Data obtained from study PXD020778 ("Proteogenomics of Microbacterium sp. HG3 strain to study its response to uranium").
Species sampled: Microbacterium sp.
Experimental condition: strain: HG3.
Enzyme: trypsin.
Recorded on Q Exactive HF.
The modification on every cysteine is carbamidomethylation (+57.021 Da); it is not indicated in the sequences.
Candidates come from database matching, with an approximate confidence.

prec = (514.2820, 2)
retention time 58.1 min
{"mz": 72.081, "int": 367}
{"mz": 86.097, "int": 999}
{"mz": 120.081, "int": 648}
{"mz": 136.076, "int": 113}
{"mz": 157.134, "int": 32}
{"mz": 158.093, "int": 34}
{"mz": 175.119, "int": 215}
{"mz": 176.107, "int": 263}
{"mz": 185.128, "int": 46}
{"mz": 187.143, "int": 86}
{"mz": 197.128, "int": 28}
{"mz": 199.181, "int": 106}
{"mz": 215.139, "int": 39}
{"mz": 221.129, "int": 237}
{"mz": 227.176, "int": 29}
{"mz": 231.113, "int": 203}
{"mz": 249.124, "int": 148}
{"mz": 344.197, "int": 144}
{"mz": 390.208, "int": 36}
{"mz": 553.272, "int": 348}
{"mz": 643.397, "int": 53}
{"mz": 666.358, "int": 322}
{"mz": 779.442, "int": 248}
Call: FTLLYTNR
Est. probability: 0.99
Modifications: none
Calculated mass: 1026.5498 Da
Intensity explained: 84%
Bond coverage: 5 of 7
Residues whose order the peaks leave open: F1-T2, T6-N7
Matched peaks: 86.097 -> imm. L/I, 120.081 -> imm. F, 136.076 -> imm. Y, 158.093 -> y1-NH3, 175.119 -> y1, 187.143 -> internal TL-CO, 197.128 -> internal TL-H2O, 199.181 -> internal LL-CO, 215.139 -> internal TL, 221.129 -> a2, 227.176 -> internal LL, 231.113 -> b2-H2O, 249.124 -> b2, 344.197 -> b3-H2O, 390.208 -> y3, 553.272 -> y4, 666.358 -> y5, 779.442 -> y6